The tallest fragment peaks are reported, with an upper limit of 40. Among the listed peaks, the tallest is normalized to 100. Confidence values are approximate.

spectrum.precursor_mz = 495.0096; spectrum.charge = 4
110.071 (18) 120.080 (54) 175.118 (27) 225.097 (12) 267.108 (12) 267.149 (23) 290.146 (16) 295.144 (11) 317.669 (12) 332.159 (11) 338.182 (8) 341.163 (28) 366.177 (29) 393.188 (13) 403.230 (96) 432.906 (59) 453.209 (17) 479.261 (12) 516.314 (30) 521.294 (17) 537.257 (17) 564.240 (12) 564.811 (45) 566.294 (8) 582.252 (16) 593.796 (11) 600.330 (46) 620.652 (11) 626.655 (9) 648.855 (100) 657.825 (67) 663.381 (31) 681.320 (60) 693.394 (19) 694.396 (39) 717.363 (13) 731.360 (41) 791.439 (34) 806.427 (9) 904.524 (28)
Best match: VEHLSDPASHIQFLLDR (confident)
Mods: none
Calculated mass: 1976.0116 Da
Precursor error: -1.2 ppm
Intensity explained: 86%
Bond coverage: 15 of 16
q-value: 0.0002
Peak annotations:
110.07  imm. H
120.08  imm. F
175.12  y(1)
225.10  int SH
267.11  int EH
290.15  y(2)
332.16  b(6)-H2O 2+
338.18  a(3)
341.16  b(6) 2+
366.18  b(3)
393.19  int PASH
403.23  y(3)
432.91  y(11) 3+
453.21  int HLSD
479.26  b(4)
516.31  y(4)
521.29  y(8) 2+
537.26  b(10) 2+
564.81  y(9) 2+
566.29  b(5)
593.80  b(11) 2+
600.33  y(10) 2+
626.66  y(16) 3+
648.86  y(11) 2+
657.83  b(12) 2+
663.38  y(5)
681.32  b(6)
731.36  b(13) 2+
791.44  y(6)
806.43  y(14) 2+
904.52  y(7)

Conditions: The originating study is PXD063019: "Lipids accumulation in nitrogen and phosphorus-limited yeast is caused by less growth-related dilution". The study's record names Yarrowia lipolytica and Rhodotorula toruloides. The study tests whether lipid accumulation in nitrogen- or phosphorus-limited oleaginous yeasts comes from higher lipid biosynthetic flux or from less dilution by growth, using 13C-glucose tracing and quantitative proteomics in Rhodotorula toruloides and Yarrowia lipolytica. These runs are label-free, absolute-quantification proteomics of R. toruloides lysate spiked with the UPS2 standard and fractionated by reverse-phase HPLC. Sample details: strain: IFO0880; material: cells; method: label-free data-dependent acquisition, Orbitrap Fusion Lumos. Digestion: trypsin. Fragmentation | HCD.